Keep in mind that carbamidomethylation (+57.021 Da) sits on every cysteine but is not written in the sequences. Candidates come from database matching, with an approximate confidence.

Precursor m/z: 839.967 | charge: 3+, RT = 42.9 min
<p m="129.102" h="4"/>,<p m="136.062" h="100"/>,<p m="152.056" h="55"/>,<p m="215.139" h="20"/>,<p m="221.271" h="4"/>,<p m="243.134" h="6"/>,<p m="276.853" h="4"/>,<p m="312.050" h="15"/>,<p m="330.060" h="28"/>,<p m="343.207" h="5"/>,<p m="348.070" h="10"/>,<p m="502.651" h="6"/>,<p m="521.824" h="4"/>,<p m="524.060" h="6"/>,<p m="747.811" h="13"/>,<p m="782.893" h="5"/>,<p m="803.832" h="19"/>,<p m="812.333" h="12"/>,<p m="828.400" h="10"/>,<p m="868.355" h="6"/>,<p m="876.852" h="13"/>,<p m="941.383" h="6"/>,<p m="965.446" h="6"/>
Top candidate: IET[+79.9663]DEEES[+79.9663]CDNAHGDANQPAR
Match confidence: fairly confident, 90%
Formula: C91H142N30O48P2S
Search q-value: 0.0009
Source protein: Remodeling and spacing factor 1 (RSF1, Q96T23)
Residues: 1303-1323
Taxon: Homo sapiens
Peak assignments:
<p m="129.102" h="4"/> "unassigned",<p m="136.062" h="100"/> "unassigned",<p m="152.056" h="55"/> "unassigned",<p m="215.139" h="20"/> "a(2)",<p m="221.271" h="4"/> "unassigned",<p m="243.134" h="6"/> "b(2)",<p m="276.853" h="4"/> "unassigned",<p m="312.050" h="15"/> "unassigned",<p m="330.060" h="28"/> "unassigned",<p m="343.207" h="5"/> "y(3)",<p m="348.070" h="10"/> "unassigned",<p m="502.651" h="6"/> "unassigned",<p m="521.824" h="4"/> "unassigned",<p m="524.060" h="6"/> "unassigned",<p m="747.811" h="13"/> "y(14)-98(2+)",<p m="782.893" h="5"/> "unassigned",<p m="803.832" h="19"/> "unassigned",<p m="812.333" h="12"/> "y(15)-98(2+)",<p m="828.400" h="10"/> "y(8)",<p m="868.355" h="6"/> "unassigned",<p m="876.852" h="13"/> "y(16)-98(2+)",<p m="941.383" h="6"/> "y(17)-98(2+)",<p m="965.446" h="6"/> "y(9)"

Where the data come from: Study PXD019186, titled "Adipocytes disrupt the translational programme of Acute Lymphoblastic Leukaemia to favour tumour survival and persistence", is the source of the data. Sample origin: Homo sapiens. The study asks how bone marrow adipocytes change the signalling of acute lymphoblastic leukaemia cells. Nalm-6 cells were co-cultured with 3T3-L1 adipocytes or pre-adipocytes for 24 or 72 h, then profiled by label-free phosphoproteomics. There were two biological replicates per condition, each injected twice. Proteins were proteolysed with trypsin. The measurements were made on Q Exactive.